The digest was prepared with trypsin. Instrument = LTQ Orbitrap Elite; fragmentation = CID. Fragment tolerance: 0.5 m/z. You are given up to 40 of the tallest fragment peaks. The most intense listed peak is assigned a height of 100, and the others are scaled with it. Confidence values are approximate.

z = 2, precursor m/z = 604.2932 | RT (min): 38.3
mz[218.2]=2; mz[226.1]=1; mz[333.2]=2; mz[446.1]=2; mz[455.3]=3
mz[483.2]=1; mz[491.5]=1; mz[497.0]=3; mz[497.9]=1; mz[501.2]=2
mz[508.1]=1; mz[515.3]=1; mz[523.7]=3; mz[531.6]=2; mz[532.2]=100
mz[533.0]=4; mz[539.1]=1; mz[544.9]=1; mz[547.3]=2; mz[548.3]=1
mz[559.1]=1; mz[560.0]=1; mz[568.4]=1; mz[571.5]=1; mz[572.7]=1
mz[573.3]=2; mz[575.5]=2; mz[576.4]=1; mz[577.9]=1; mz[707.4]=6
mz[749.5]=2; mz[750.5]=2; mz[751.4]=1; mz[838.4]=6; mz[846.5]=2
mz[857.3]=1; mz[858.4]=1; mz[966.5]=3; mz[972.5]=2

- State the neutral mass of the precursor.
  Multiplying (m/z − 1.00728) by 2 gives a neutral mass of 1206.572 Da.

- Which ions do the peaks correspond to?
  333.2 y3; 532.2 y9++; 707.4 y6; 838.4 y7; 966.5 y8

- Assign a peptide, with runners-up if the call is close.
  GSPQMNFLDAK
Estimated probability: 0.99